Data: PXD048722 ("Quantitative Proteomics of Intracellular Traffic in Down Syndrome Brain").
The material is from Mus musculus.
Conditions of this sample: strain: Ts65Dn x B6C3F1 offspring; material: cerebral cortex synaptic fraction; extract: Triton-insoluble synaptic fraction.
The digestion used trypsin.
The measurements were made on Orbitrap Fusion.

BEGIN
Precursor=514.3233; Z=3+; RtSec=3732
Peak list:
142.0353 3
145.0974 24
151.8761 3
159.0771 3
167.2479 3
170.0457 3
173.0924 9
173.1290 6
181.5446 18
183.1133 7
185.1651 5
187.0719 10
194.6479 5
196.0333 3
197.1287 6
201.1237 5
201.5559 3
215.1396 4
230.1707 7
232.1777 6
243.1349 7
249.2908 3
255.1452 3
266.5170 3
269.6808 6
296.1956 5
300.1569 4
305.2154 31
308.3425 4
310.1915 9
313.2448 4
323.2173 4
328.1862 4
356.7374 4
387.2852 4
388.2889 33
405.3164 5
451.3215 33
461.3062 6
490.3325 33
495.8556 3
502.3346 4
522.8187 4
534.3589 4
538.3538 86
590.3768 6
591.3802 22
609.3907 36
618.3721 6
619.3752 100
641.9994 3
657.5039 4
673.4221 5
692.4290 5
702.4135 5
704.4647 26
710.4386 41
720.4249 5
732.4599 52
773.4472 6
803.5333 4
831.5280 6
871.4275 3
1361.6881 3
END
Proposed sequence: K[+304.2071]GELVTASK[+304.2071]
Reliability: 0.95
Formula: C56[13C]14H123N13[15N]4O20; Calculated monoisotopic mass: 1539.9481 Da; Mass error: -0.0 ppm; Intensity explained: 74%; Bond coverage: 7 of 8; Protein's organism: Mus musculus; Neutral mass: 1539.948 Da
Marked peaks: 145.0974 internal TA-CO, 159.0771 internal AS, 173.0924 internal TA, 173.1290 internal VT-CO, 183.1133 internal VT-H2O, 187.0719 internal GE, 201.1237 internal VT, 215.1396 internal EL-CO, 243.1349 internal EL, 269.6808 y2++, 296.1956 y3-H2O++, 300.1569 internal GEL, 305.2154 intact tag, 310.1915 b3++, 405.3164 a1, 451.3215 y1, 490.3325 b2, 538.3538 y2, 591.3802 a3, 609.3907 y3, 619.3752 b3, 692.4290 y4-H2O, 704.4647 a4, 710.4386 y4, 732.4599 b4, 803.5333 a5, 831.5280 b5